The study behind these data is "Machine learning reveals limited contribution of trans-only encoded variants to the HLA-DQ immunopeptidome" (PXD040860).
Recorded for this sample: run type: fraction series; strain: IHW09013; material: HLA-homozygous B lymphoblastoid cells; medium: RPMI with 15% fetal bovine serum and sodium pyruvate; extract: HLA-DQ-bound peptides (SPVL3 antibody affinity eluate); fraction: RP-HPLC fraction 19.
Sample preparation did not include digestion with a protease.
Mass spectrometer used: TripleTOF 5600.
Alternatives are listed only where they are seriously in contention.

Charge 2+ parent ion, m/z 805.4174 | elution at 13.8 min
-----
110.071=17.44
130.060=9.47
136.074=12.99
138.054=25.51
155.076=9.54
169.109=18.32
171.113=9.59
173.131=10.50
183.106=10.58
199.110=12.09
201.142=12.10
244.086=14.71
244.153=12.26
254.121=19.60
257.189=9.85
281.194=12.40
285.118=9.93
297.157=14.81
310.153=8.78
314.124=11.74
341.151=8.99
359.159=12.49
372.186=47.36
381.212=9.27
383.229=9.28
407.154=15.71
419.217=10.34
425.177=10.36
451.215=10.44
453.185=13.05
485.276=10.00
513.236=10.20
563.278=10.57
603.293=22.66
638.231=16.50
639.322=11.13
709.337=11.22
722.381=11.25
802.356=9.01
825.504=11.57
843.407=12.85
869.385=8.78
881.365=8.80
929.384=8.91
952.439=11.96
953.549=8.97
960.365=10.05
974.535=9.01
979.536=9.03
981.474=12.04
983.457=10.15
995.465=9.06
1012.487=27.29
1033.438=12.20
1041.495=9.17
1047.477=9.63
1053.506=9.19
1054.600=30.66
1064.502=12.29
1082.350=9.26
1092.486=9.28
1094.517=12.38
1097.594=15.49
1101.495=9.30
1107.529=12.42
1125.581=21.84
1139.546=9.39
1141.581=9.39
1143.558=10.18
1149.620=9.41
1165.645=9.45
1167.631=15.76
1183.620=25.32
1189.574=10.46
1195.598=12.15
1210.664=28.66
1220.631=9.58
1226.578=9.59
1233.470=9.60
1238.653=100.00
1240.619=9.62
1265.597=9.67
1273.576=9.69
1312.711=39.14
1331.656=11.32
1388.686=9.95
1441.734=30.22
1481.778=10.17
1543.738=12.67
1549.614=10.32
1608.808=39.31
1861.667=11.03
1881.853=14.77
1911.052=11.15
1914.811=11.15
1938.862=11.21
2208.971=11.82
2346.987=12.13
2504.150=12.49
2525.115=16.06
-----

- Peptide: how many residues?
  16 residues.

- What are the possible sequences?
  APEEETQARLLPAGAG
Confidence: 99%

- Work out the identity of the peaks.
  y5 at 372.186 | y6 at 485.276 | y9 at 825.504 | y10 at 953.549 | y11 at 1054.600 | y12 at 1183.620 | y13 at 1312.711 | y14 at 1441.734 | b9 at 1012.487 | b10 at 1125.581 | b10++ at 563.278 | b11 at 1238.653 | y12-H2O at 1165.645 | b9-NH3 at 995.465 | b10-H2O at 1107.529 | b11-H2O at 1220.631 | b13-H2O at 1388.686 | a11 at 1210.664 | internal PAGA at 297.157 | internal ETQ-H2O at 341.151 | internal ETQ at 359.159